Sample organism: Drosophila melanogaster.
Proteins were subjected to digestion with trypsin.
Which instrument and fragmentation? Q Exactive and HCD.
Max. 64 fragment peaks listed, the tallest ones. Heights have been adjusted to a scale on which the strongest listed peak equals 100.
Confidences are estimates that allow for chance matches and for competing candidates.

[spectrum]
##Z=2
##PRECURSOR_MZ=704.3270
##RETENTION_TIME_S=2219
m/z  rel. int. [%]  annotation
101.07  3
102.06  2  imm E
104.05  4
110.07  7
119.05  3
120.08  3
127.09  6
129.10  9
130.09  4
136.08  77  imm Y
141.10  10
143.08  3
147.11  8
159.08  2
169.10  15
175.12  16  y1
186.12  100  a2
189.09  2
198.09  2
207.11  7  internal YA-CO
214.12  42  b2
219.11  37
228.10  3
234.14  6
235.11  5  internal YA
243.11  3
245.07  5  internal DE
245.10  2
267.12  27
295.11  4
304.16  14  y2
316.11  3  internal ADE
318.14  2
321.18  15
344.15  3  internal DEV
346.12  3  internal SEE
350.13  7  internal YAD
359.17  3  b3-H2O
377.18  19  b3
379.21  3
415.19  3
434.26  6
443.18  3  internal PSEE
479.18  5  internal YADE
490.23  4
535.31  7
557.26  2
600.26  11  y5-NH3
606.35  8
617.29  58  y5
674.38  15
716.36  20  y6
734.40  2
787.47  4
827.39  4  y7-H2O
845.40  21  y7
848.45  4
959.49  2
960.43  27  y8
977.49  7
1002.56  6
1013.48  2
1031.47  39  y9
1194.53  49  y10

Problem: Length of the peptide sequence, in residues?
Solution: 12 residues.

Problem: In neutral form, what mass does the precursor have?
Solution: The expression (m/z − 1.00728) × 2 evaluates to 1406.639 Da.

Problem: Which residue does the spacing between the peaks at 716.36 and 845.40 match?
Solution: The gap amounts to 129.04; the matching residue is glutamate (E) at residue mass 129.04.

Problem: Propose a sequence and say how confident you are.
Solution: {"NVYADEVPSEER": "probable, 90%"}

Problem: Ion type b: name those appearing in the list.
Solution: b2 and b3.

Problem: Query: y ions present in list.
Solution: y1, y2, y5, y6, y7, y8, y9 and y10.

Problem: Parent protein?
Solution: Exosome complex exonuclease RRP44 (Dis3-RA, I1WYH0), residues 338 to 349; the same sequence is also encoded elsewhere (other genes: 1).

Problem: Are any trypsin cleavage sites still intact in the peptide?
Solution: Zero.